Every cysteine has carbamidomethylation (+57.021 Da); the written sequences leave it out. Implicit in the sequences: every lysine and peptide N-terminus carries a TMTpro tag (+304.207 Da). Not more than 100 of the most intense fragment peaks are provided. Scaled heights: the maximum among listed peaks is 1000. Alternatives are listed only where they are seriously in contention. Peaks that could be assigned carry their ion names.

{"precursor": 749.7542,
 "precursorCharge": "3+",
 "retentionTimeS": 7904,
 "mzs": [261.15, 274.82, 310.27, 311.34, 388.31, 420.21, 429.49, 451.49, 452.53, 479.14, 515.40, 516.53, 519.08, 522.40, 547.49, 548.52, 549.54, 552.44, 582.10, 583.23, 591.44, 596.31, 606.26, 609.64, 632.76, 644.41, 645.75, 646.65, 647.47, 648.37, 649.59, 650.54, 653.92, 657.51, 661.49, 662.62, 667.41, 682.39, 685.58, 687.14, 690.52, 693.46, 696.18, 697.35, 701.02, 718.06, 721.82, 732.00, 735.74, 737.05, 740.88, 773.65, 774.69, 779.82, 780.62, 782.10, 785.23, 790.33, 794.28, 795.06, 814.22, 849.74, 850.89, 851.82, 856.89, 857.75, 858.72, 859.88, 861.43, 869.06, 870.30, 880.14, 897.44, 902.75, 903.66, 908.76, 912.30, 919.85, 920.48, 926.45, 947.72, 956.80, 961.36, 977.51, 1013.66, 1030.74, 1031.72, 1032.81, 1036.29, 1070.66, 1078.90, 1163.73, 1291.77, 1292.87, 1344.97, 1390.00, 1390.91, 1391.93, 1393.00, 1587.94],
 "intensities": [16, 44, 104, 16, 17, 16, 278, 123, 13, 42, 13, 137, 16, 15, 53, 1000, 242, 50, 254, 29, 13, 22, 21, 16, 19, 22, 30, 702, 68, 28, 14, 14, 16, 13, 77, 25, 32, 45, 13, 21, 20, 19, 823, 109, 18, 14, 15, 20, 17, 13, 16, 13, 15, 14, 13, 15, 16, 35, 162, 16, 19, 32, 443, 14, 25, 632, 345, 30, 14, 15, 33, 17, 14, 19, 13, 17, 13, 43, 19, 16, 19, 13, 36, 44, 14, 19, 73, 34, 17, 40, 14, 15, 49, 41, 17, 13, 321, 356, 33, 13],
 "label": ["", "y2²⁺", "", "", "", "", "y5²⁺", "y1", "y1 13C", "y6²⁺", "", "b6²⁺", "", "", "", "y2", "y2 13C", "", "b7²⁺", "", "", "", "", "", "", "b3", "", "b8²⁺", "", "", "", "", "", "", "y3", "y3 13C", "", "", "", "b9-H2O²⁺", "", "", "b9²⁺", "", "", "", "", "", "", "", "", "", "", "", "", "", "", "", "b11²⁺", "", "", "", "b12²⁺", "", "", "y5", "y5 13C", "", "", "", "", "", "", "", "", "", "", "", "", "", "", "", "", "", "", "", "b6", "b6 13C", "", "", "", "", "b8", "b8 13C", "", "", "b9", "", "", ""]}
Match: PLEEEEMEVPVLPK
How sure: firm, 99%
Competing matches: none close
Formula: C89[13C]14H169N17[15N]4O31S; Monoisotopic mass: 2246.2365 Da; Matched intensity: 74%; Backbone bonds with an ion: 8 of 13; Protein match: Nuclear pore complex protein Nup153 (NUP153, P49790); Organism: Homo sapiens; Order taken from the database: P1-E3, P10-V11

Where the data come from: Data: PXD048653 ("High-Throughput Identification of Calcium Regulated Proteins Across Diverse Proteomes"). Organism of origin: Homo sapiens. Experimental condition: strain: HEK293T; material: cell lysate, soluble fraction after heating; treatment: thermal gradient 42-62 °C (PISA). Protein cleavage by trypsin. Mass spectrometer: Orbitrap Eclipse. Fragmentation method: CID. Expect fragment mass errors of up to 0.5 m/z.